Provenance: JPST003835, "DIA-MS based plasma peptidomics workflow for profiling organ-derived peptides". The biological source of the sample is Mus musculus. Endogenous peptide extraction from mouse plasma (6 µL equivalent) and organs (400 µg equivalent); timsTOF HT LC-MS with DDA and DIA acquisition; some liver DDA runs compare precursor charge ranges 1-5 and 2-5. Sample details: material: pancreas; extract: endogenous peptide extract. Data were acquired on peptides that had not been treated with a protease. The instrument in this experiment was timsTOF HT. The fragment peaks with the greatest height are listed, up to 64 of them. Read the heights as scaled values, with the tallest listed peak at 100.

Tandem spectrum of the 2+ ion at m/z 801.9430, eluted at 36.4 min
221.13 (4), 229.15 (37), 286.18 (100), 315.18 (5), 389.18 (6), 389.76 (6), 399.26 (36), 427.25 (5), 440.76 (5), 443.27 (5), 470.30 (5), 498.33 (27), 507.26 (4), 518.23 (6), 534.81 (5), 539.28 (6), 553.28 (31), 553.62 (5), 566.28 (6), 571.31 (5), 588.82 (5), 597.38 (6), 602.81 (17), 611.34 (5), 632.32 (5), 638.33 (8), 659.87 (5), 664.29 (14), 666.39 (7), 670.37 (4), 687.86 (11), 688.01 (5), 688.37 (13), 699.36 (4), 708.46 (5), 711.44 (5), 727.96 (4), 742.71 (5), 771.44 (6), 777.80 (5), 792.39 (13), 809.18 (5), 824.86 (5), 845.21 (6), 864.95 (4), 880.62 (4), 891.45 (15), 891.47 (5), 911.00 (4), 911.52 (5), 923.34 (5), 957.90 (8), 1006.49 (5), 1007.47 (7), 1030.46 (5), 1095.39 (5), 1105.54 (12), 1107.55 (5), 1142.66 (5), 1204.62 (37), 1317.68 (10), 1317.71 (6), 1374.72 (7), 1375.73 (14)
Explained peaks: y2 229.15, y3 286.18, y4 399.26, y5 498.33, y9++ 470.30, y10++ 534.81, b6 664.29, b7 792.39, b8 891.45, b9 1006.49, b10 1105.54, b10++ 553.28, b11 1204.62, b11++ 602.81, b12 1317.71, b13 1374.72, b13++ 687.86, b4-H2O 389.18, b5-NH3 518.23, internal DVVL 427.25, b13++ isotope 688.37
Top candidate: VGSYQEKVDVVLGPI
Certainty: near certain, 99%
Molecular formula: C73H119N17O23
Calculated monoisotopic mass: 1601.8665 Da
Mass error: +3.1 ppm
Cleavages seen: 9 of 14
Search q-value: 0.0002
Taxon: Mus musculus
Order not shown by the fragments: V1-Q5, P14-I15